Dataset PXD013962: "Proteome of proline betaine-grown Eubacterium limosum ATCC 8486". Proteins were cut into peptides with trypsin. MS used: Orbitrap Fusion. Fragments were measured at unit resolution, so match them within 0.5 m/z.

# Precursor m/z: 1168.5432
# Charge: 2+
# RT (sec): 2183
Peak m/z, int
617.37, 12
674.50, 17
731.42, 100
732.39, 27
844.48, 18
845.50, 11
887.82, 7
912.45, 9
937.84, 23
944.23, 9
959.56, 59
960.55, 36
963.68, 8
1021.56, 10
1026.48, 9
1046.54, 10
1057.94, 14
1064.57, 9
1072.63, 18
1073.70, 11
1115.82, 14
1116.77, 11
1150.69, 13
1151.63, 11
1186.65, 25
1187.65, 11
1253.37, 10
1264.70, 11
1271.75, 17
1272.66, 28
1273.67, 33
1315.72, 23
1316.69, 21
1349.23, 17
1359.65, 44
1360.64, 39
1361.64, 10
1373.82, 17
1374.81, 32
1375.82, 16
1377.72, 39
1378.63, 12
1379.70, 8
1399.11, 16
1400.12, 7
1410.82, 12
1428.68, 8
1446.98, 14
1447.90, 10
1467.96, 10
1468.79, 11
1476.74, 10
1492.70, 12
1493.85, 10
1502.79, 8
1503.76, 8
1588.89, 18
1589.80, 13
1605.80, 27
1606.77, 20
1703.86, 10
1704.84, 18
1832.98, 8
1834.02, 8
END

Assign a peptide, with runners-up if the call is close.
- EGVAFEDC(cam)IENIDIGGPTMLR, near certain

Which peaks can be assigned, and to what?
617.37: y5
674.50: y6 +G
731.42: y7 +G
844.48: y8 +I
959.56: y9 +D
1072.63: y10 +I
1186.65: y11 +N
1315.72: y12 +E
1428.68: y13 +I
1588.89: y14 +C(cam)
1703.86: y15 +D
1832.98: y16 +E
1021.56: b9
1264.70: b11 +EN
1377.72: b12 +I
1492.70: b13 +D
1605.80: b14 +I
1410.82: y13-H2O
1359.65: b12-H2O
732.39: y7 13C
845.50: y8 13C
960.55: y9 13C
1073.70: y10 13C
1187.65: y11 13C
1316.69: y12 13C
1360.64: b12-H2O 13C
1378.63: b12 13C
1493.85: b13 13C
1589.80: y14 13C
1606.77: b14 13C
1834.02: y16 13C